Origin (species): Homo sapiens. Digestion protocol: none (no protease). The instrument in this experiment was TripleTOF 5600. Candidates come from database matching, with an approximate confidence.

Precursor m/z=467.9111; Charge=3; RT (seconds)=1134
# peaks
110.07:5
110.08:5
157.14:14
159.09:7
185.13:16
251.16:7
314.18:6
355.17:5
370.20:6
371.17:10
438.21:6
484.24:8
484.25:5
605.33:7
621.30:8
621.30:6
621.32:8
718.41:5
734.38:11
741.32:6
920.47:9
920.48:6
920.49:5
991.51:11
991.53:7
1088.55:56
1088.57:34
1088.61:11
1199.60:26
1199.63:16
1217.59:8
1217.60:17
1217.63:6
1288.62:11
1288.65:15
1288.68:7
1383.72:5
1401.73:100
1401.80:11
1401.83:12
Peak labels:
y4+ 371.17
y5+ 484.25
y6+ 621.30
y7+ 734.38
y8+ 920.48
y9+ 991.51
y10+ 1088.57
y11+ 1217.60
y12+ 1288.65
b2+ 185.13
y11-H2O+ 1199.60
prec+ 1401.73
int. PAWLHI 718.41
imm H 110.07
imm W 159.09
Rank 1: LAEPAWLHIHGGT (confidence 99%)
PTMs: none | Molecular formula: C65H96N18O17 | Monoisotopic mass: 1400.7201 Da | Precursor error: -6.1 ppm | Explained intensity: 52% | Backbone bonds with an ion: 9 of 12 | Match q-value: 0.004 | Protein's organism: Homo sapiens | Neutral mass: 1400.711 Da